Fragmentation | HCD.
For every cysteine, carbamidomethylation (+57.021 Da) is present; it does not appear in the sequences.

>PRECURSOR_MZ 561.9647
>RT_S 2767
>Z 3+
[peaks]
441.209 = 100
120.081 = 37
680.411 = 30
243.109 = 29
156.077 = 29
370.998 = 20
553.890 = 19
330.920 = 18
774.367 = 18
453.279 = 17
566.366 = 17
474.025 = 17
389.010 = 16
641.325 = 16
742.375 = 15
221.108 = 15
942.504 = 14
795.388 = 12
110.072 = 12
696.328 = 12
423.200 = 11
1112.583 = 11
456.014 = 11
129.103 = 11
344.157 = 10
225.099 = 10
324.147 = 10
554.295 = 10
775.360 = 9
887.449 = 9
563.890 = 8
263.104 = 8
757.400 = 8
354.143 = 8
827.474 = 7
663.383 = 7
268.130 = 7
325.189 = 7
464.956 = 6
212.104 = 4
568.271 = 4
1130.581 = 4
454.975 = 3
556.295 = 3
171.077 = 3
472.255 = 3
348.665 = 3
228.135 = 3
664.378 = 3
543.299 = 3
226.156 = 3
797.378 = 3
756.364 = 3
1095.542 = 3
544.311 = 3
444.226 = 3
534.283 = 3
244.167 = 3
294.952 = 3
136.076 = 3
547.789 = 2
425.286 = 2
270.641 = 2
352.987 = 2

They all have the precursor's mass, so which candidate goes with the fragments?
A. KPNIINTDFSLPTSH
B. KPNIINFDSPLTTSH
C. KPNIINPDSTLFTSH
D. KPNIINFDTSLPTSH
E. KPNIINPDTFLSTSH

KPNIINFDTSLPTSH, choice D. The counts of b and y ions that match are 12 for A, 10 for B, 7 for C, 15 for D and 7 for E.

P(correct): 0.99
Ion assignments:
| m/z | ion |
|---|---|
| 110.072 | immonium H |
| 120.081 | immonium F |
| 156.077 | y1 |
| 212.104 | y4-H2O++ |
| 221.108 | y4++ |
| 225.099 | y2-H2O |
| 226.156 | b2 |
| 228.135 | int. NI |
| 243.109 | y2 |
| 263.104 | int. FD |
| 325.189 | int. PNI |
| 344.157 | y3 |
| 423.200 | y4-H2O |
| 425.286 | a4 |
| 441.209 | y4 |
| 453.279 | b4 |
| 554.295 | y5 |
| 566.366 | b5 |
| 641.325 | y6 |
| 663.383 | b6-NH3 |
| 680.411 | b6 |
| 742.375 | y7 |
| 827.474 | b7 |
| 942.504 | b8 |
| 1112.583 | b10-H2O |
| 1130.581 | b10 |